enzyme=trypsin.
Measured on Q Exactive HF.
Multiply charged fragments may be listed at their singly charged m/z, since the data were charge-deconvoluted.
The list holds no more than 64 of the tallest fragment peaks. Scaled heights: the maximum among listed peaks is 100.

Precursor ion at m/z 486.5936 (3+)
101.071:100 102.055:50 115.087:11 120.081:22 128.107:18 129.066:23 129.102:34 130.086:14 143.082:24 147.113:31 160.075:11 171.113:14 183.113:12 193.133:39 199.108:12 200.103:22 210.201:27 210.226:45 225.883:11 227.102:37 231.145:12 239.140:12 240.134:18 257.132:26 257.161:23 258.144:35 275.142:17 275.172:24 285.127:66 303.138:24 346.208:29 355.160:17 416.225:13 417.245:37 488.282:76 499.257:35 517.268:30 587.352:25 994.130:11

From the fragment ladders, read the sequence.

From precursor m/z 486.5936 and charge 3+, the neutral mass comes to 1456.759 Da.

y series, reading in from the C-terminus, initial value water plus a proton (19.018):
y1 147.113: +128.095 = K
y2 275.172: +128.059 = Q
y3 346.208: +71.036 = A
y4 417.245: +71.037 = A
y5 488.282: +71.037 = A
y6 587.352: +99.070 = V
From the last y ion to the whole peptide (MH+): 870.41 = a gap that this step does not resolve

From the N-terminus, the b series, with one proton (1.007) as its origin:
b? 303.138: +302.131 = a gap that this step does not resolve
b? 416.225: +113.087 = L/I
b? 517.268: +101.043 = T

Joining the ladders at b 517.268 and y 587.352: 354.15 = a gap that this step does not resolve

These steps get as far as <302.131>LT<354.15>VAAAQK, leaving the gaps open. L = Leu or Ile.

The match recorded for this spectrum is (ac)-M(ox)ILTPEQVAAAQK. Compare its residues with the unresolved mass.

The gap of 302.131 is (ac)-M(ox)I, calculated 302.130.
The gap of 354.15 is PEQ, calculated 354.154.
Its calculated mass is 1456.760 Da, and the precursor gives 1456.759.

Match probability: 99%
Marked peaks:
147.113: y1
275.172: y2
346.208: y3
417.245: y4
488.282: y5
587.352: y6
303.138: b2
416.225: b3
517.268: b4
129.102: y1-H2O
130.086: y1-NH3
257.161: y2-H2O
258.144: y2-NH3
239.140: b2-CH4SO
285.127: b2-H2O
499.257: b4-H2O
275.142: a2
115.087: int. AA-CO
143.082: int. AA
171.113: int. VA
199.108: int. TP
200.103: int. AQ
227.102: int. PE
355.160: int. PEQ
101.071: Q immonium
102.055: E immonium